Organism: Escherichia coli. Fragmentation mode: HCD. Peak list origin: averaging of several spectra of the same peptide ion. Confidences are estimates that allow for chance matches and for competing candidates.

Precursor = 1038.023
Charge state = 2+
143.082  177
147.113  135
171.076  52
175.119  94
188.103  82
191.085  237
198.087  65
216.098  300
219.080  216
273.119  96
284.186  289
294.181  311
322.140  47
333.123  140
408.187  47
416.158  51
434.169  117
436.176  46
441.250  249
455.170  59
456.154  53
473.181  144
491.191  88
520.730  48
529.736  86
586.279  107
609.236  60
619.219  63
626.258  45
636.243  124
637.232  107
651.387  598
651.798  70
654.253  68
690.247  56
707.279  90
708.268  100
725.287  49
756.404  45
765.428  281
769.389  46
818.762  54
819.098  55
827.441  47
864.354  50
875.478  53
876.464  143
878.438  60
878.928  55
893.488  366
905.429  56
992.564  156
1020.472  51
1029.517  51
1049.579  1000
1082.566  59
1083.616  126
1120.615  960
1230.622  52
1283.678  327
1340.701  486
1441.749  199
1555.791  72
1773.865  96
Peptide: KR[Deamidated]SM[Oxidation]NTGYAGVQNPLFFK
Confidence: 60%
Lower-ranked matches: KRSM[Oxidation]N[Deamidated]TGYAGVQNPLFFK - 40%
Same sequence; the site is what is uncertain.
Taxon: Escherichia coli
Peaks accounted for under the best match: {"147.113": "y_1", "294.181": "y_2", "441.250": "y_3", "651.387": "y_5", "765.428": "y_6", "893.488": "y_7", "992.564": "y_8", "1049.579": "y_9", "1120.615": "y_10", "1283.678": "y_11", "1340.701": "y_12", "1441.749": "y_13", "1555.791": "y_14", "876.464": "y_7-NH3", "769.389": "y_14-H2O²⁺", "1029.517": "prec-NH3²⁺", "188.103": "internal-NT-CO", "198.087": "internal-NT-H2O", "216.098": "internal-NT", "273.119": "internal-NTG", "322.140": "internal-TGY", "436.176": "internal-NTGY"}